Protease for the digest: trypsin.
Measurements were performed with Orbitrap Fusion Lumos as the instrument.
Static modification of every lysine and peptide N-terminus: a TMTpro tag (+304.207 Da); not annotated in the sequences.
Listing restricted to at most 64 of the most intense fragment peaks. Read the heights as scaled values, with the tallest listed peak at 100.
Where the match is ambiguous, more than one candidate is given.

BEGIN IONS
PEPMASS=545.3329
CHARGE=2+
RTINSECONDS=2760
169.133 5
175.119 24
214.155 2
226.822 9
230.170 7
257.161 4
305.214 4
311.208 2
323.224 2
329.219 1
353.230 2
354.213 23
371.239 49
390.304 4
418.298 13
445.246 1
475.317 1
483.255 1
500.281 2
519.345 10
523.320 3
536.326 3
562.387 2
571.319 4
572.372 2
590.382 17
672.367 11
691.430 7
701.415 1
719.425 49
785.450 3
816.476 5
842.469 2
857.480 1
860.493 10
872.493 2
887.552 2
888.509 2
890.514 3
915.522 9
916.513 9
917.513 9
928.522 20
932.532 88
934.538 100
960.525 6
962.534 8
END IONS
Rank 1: LTAEPVR (confidence 99%)
Elemental formula: C42[13C]7H85N11[15N]2O14
Precursor mass error: -0.2 ppm
Backbone bonds with an ion: 6 of 6
Residues the ladder does not order: none
Fragment ions:
719.43	b4
371.24	y3
175.12	y1
354.21	y3-NH3
590.38	b3
418.30	b1
672.37	y6
519.35	b2
691.43	a4
816.48	b5
390.30	a1
257.16	y2-NH3
305.21	whole tag
571.32	y5
536.33	p-H2O 2+
500.28	y4
353.23	y3-H2O
562.39	a3
572.37	b3-H2O
483.26	y4-NH3
701.42	b4-H2O